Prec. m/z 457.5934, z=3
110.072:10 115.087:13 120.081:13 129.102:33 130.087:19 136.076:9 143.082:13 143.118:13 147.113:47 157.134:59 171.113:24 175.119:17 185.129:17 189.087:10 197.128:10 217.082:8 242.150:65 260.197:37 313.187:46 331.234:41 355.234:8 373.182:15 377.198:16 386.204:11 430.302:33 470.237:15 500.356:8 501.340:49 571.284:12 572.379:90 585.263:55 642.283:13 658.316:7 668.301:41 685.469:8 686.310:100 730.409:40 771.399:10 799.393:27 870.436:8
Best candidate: DTRPDTLAAVAIK
Probability: 0.99
Modified residues: none
Cleavages seen: 11 of 12
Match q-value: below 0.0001
Neutral mass: 1369.758 Da
Residues whose order the peaks leave open: D1-T2
Peak annotations:
- 115.087: AA-CO internal
- 129.102: y(1)-H2O
- 130.087: y(1)-NH3
- 143.082: AA internal
- 143.118: AV-CO internal
- 147.113: y(1)
- 157.134: LA-CO internal
- 171.113: AV internal
- 185.129: LA internal
- 189.087: a(2)
- 217.082: b(2)
- 242.150: AAV internal
- 260.197: y(2)
- 313.187: AAVA internal
- 331.234: y(3)
- 355.234: LAAV internal
- 373.182: b(3)
- 430.302: y(4)
- 470.237: b(4)
- 501.340: y(5)
- 572.379: y(6)
- 585.263: b(5)
- 658.316: a(6)
- 668.301: b(6)-H2O
- 686.310: b(6)
- 771.399: a(7)
- 799.393: b(7)
- 870.436: b(8)

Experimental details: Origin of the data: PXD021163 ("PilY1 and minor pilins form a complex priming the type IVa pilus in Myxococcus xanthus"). Organism: Myxococcus xanthus DK 1622. Sample conditions: strain: DK1622 derivative. Digestion: trypsin. The mass spectrometer used for acquisition was Q Exactive.